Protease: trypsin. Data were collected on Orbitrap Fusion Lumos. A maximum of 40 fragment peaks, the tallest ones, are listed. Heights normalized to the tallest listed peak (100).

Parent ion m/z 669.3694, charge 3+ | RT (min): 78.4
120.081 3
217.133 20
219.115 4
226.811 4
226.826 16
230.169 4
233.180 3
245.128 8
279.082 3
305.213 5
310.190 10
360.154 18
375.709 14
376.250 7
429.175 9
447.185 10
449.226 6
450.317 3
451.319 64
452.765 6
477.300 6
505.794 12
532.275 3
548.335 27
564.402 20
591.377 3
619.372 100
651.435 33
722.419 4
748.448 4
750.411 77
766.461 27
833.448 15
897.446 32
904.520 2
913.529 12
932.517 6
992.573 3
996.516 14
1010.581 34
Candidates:
1) (tmtpro)-ATAAMM(ox)VPFDSIK(tmtpro), 99%
Modified residues: a TMTpro tag on the N-terminus, oxidation on M6 and a TMTpro tag on K13
Calculated monoisotopic mass: 2005.0874 Da
Precursor error: -0.5 ppm
Matched intensity: 87%
Bonds covered: 12 of 12
Measured neutral mass: 2005.086 Da
Peak annotations: y1 (451.319) | y2 (564.402) | y3 (651.435) | y4 (766.461) | y5 (913.529) | y6 (1010.581) | y6++ (505.794) | b1 (376.250) | b2 (477.300) | b3 (548.335) | b4 (619.372) | b5 (750.411) | b6 (897.446) | b7 (996.516) | y4-H2O (748.448) | y6-H2O (992.573) | b6-CH4SO (833.448) | b7-CH4SO (932.517) | a4 (591.377) | a5 (722.419) | int PF-CO (217.133) | int PF (245.128) | int MM(ox) (279.082) | int PFD (360.154) | int PFDS (447.185) | F immonium (120.081) | intact tag (305.213)